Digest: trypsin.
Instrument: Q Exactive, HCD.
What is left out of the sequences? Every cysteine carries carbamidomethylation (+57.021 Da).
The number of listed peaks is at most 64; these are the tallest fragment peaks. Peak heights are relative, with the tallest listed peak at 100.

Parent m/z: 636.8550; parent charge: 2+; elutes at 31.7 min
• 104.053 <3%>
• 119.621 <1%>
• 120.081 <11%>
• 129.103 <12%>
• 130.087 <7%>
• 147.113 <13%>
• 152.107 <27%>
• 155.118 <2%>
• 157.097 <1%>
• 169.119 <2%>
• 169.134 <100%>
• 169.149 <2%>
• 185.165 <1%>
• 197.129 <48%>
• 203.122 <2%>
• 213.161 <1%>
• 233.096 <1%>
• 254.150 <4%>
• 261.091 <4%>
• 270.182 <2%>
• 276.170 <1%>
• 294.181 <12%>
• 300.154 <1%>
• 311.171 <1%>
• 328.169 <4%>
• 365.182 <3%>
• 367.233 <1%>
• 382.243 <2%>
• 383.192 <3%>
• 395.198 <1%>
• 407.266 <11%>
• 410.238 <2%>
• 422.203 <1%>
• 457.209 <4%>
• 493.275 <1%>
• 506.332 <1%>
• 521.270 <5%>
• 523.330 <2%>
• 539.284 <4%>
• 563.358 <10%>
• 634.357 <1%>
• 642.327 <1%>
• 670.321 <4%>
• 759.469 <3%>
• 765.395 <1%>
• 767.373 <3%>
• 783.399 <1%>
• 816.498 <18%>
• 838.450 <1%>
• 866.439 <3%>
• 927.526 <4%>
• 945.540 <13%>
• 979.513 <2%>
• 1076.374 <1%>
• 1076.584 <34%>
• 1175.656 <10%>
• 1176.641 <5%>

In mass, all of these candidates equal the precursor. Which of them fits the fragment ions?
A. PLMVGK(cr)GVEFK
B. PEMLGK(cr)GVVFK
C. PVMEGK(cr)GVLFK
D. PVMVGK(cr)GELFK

C, which is PVMEGK(cr)GVLFK.

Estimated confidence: 0.90
Explained peaks: 169.13: a2, 197.13: b2, 1076.58: y9, 816.50: y7, 945.54: y8, 147.11: y1, 294.18: y2, 129.10: y1-H2O, 120.08: imm F, 407.27: y3, 563.36: y5, 1175.66: y10, 130.09: y1-NH3, 457.21: b4, 328.17: b3, 261.09: int ME, 254.15: int GK(cr), 927.53: y8-H2O, 759.47: y6, 365.18: int EGK(cr)-H2O, 866.44: b8, 767.37: b7, 104.05: imm M, 383.19: int EGK(cr), 410.24: int GK(cr)GV, 979.51: b9, 270.18: int GVL, 506.33: y4, 233.10: int ME-CO, 838.45: a8, 157.10: int GV, 311.17: int GK(cr)G, 213.16: int VL, 276.17: y2-H2O, 185.17: int VL-CO